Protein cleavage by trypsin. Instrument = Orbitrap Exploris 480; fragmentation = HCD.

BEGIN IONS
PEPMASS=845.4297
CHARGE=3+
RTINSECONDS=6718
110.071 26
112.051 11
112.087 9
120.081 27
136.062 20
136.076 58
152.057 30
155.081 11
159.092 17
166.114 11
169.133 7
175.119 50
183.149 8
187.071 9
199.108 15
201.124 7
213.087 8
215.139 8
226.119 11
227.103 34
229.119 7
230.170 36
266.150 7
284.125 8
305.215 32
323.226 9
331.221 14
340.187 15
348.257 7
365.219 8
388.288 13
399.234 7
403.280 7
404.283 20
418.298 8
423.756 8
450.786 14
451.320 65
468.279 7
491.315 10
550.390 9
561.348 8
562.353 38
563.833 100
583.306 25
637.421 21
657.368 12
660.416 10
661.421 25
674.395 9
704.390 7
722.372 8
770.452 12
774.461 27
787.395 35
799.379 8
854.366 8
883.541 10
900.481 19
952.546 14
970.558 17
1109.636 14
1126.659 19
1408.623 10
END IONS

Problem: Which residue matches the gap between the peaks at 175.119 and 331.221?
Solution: The gap is 156.102, which matches arginine (R), residue mass 156.101.

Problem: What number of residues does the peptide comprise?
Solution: 18 residues.

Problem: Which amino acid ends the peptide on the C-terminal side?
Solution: R = arginine.

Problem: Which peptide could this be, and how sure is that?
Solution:
1. (tmtpro)-YDFGIYDDDPEIITLERR, 0.99

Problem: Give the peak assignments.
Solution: 112.087: immonium R-NH3 | 120.081: immonium F | 136.076: immonium Y | 166.114: y2 2+ | 175.119: y1 | 305.215: whole tag | 331.221: y2 | 340.187: internal-PEI | 399.234: internal-LER | 450.786: y7 2+ | 468.279: b1 | 563.833: y9 2+ | 583.306: b2 | 657.368: y5-NH3 | 674.395: y5 | 770.452: y6-NH3 | 787.395: b4 | 883.541: y7-NH3 | 900.481: b5 | 1109.636: y9-NH3 | 1126.659: y9 | 1408.623: b9

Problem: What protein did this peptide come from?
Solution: DnaJ homolog subfamily C member 10 (DNAJC10, Q8IXB1), residues 120 to 137.

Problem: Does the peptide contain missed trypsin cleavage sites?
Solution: Yes, 1; the enzyme did not cut after R17.

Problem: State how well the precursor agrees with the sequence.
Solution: A theoretical m/z of 845.4293 puts the error at +0.5 ppm.

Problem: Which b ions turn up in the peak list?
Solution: b1, b2, b4, b5 and b9.